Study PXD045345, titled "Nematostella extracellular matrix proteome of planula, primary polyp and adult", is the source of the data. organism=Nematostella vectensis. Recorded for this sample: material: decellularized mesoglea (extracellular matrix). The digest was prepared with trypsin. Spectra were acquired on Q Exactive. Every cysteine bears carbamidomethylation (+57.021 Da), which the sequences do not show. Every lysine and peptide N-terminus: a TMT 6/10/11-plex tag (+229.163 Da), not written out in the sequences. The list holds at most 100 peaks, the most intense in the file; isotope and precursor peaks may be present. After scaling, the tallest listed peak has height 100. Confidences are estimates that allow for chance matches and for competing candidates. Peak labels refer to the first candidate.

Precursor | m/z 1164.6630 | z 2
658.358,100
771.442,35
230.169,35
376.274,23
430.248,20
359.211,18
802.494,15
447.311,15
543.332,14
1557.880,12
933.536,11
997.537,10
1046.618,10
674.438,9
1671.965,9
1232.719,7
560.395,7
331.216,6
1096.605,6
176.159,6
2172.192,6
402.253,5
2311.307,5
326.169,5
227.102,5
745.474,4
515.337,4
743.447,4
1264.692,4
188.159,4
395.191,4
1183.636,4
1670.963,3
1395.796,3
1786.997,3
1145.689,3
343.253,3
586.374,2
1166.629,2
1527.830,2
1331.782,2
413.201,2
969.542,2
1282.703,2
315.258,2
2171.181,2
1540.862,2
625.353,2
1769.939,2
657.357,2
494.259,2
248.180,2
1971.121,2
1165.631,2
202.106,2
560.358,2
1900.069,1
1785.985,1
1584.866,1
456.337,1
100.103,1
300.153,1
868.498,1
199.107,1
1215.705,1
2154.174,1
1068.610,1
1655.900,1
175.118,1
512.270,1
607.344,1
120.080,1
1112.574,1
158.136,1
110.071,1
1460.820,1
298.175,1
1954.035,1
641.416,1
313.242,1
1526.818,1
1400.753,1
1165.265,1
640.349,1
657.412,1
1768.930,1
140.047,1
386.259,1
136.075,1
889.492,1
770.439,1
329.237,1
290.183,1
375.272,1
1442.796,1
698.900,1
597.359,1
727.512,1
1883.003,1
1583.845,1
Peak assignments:
376.274	y1
447.311	y2
560.395	y3
674.438	y4
745.474	y5
802.494	y6
933.536	y7
1046.618	y8
1145.689	y9
1232.719	y10
1331.782	y11
1460.820	y12
1557.880	y13
1670.963	y14
1785.985	y15
359.211	b1
430.248	b2
543.332	b3
658.358	b4
771.442	b5
868.498	b6
997.537	b7
1096.605	b8
1183.636	b9
1282.703	b10
1395.796	b11
1526.818	b12
1583.845	b13
1768.930	b15
657.412	y4-NH3
1540.862	y13-NH3
770.439	y13-H2O++
640.349	b4-H2O
1264.692	b10-H2O
331.216	a1
402.253	a2
515.337	a3
743.447	a5
969.542	a7
1068.610	a8
199.107	PE-CO internal
227.102	PE internal
300.153	ALD internal
326.169	DLP internal
413.201	PEVS internal
512.270	PEVSV internal
625.353	PEVSVL internal
230.169	tag ion
1769.939	b15 13C
1786.997	y15 13C
Proposed sequence: EALDLPEVSVLMGANLAK
Certainty: firm, 99%
PTMs: only the fixed ones | Molecular formula: C98[13C]8H180N22[15N]2O31S | Error: -2.6 ppm | Share of listed intensity explained: 83% | Bond coverage: 17 of 17 | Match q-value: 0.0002 | Protein match: Glycerol-3-phosphate dehydrogenase [NAD(+)] (NEMVEDRAFT_v1g211642, A7SFV6) | Location: 142-159 | Measured neutral mass: 2327.311 Da | Residues the ladder does not order: none